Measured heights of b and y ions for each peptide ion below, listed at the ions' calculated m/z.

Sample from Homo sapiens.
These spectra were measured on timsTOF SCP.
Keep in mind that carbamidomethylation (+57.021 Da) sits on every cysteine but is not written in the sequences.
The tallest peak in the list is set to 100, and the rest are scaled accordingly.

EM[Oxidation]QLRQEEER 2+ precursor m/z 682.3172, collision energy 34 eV
304.1616 77 y2
405.1439 64 b3
433.2041 100 y3
562.2467 84 y4
690.3053 70 y5
1060.4728 24 b8

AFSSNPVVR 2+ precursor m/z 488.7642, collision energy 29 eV
219.1128 22 b2
274.1874 14 y2
373.2558 25 y3
393.1768 24 b4
470.3085 100 y4
584.3515 48 y5
604.2725 15 b6
671.3835 15 y6
758.4155 67 y7
905.4839 16 y8

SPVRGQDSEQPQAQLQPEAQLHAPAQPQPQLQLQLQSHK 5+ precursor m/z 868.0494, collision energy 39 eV
370.6879 63 b7++
542.7545 73 b10++
591.2809 73 b11++
655.3102 81 b12++
660.3751 90 y11++
690.8287 64 b13++
740.3686 23 b7
754.8580 100 b14++
772.9308 69 y13++
827.4006 49 b8
853.4890 42 y7
921.0051 29 y16++
956.4432 96 b9
981.5476 15 y8
1084.5018 23 b10
1319.7430 31 y11
1508.7089 39 b14

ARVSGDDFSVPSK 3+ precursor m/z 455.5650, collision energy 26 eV
234.1448 36 y2
327.2139 40 b3
331.1976 78 y3
332.6869 38 y6++
351.1643 56 b7++
430.2660 52 y4
471.2674 39 b5
517.2980 39 y5
519.7405 19 y10++
569.2748 16 y11++
586.2944 28 b6
664.3665 51 y6
701.3213 100 b7
779.3934 21 y7
848.3897 37 b8
935.4218 35 b9

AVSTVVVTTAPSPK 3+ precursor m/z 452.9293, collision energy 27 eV
331.1976 50 y3
351.1951 100 y7++
499.2875 74 y5
600.3351 69 y6
643.3718 63 y13++
757.4454 52 b8
858.4931 22 b9